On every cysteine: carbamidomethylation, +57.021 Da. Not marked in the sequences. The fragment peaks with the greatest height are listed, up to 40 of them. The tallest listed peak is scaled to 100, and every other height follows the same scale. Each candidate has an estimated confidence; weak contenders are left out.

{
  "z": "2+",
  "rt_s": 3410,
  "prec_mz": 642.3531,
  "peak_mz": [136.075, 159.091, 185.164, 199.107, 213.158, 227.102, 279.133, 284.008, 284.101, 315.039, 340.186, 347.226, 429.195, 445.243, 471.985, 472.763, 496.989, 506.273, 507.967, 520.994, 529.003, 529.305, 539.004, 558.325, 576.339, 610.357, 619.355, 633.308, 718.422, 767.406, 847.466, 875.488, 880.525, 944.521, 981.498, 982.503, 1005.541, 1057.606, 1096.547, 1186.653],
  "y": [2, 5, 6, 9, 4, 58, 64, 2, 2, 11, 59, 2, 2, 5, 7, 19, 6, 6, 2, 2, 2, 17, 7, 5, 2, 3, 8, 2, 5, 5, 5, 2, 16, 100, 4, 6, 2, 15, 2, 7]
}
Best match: PELPEVLAM[Oxidation]LR (99%)
Formula: C57H98N14O17S
Mass error: -3.0 ppm
Protein match: Splicing regulator ARVCF (ARVCF, O00192)
Protein's organism: Homo sapiens
Neutral mass: 1282.692 Da
Stretches of unproven order: A8-R11
Fragment ions:
- 185.164: int VL-CO
- 199.107: a2
- 213.158: int VL
- 227.102: b2
- 340.186: b3
- 445.243: int LAM[Oxidation]L
- 472.763: y8++
- 506.273: y4
- 529.305: y9++
- 610.357: parent-CH4SO++
- 619.355: y5
- 718.422: y6
- 847.466: y7
- 880.525: y8-CH4SO
- 944.521: y8
- 1057.606: y9
- 1186.653: y10

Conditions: Taxonomy: Homo sapiens. MS/MS fragmentation: HCD.